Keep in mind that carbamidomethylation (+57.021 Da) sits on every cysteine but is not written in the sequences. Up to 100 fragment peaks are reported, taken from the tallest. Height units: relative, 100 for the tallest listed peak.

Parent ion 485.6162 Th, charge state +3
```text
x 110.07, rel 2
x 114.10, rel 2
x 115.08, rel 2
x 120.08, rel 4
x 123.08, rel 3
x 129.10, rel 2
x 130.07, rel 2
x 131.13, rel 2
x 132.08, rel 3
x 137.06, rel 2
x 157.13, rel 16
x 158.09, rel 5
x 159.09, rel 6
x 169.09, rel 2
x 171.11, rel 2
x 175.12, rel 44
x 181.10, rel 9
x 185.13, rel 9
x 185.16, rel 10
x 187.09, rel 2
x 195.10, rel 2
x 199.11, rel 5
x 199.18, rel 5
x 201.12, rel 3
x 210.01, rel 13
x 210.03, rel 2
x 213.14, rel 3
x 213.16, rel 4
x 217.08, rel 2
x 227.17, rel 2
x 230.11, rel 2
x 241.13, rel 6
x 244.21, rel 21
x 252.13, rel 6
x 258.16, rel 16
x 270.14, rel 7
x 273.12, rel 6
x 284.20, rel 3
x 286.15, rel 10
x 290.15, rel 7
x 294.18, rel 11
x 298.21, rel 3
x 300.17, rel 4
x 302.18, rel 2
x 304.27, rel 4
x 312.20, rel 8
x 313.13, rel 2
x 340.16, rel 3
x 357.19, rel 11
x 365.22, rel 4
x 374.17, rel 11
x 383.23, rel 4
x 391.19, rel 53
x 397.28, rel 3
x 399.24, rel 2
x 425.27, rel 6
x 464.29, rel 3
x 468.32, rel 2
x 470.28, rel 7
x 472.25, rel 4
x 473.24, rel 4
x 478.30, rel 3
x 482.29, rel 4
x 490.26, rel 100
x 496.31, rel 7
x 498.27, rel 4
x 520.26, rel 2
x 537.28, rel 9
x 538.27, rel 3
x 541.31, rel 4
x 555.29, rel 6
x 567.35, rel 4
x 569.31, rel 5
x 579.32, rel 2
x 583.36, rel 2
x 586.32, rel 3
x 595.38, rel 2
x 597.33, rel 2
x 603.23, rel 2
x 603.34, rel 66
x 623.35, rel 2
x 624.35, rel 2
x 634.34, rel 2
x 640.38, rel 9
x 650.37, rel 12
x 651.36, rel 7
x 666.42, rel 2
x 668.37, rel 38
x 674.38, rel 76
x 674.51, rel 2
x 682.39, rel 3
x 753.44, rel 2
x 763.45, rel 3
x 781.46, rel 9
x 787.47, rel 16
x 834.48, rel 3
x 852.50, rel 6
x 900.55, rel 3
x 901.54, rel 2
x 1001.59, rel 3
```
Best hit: WVAPTLLALVTDR [99%]
Mass error: -1.7 ppm
Cleavages seen: 11 of 12
Protein: Clathrin heavy chain (TGGT1_290950, A0A125YSB0)
Location: 130-142
Protein's organism: Toxoplasma gondii
Neutral mass: 1453.827 Da
Order not shown by the fragments: W1-V2
Fragment ions:
490.26  y4
674.38  y6
603.34  y5
391.19  y3
175.12  y1
668.37  b6
258.16  a2
157.13  int. LA-28
787.47  y7
650.37  b6-18
357.19  b3
374.17  y3-17
185.16  int. LV-28
286.15  b2
537.28  b5-18
185.13  int. LA
181.10  int. PT-18
781.46  b7
640.38  a6
270.14  int. APT
290.15  y2
496.31  int. PTLLA
273.12  y2-17
555.29  b5
252.13  int. APT-18
425.27  int. PTLL
159.09  immonium W
852.50  b8
199.11  int. PT
158.09  y1-17
199.18  int. LL-28
472.25  y4-18
541.31  y10-17^2+
383.23  int. APTL
213.16  int. LV
473.24  y4-17
397.28  int. LALV
900.55  y8
1001.59  y9
834.48  b8-18
201.12  int. VT
284.20  int. ALV
763.45  b7-18
298.21  int. LLA
586.32  y5-17
171.11  int. VA
217.08  int. TD
302.18  y5^2+
227.17  int. LL

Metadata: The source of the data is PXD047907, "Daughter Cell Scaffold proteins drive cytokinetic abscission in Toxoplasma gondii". Taxonomy: Toxoplasma gondii GT1. Recorded for this sample: material: tachyzoites. Proteins were subjected to digestion with trypsin. The mass spectrometer used for acquisition was Q Exactive.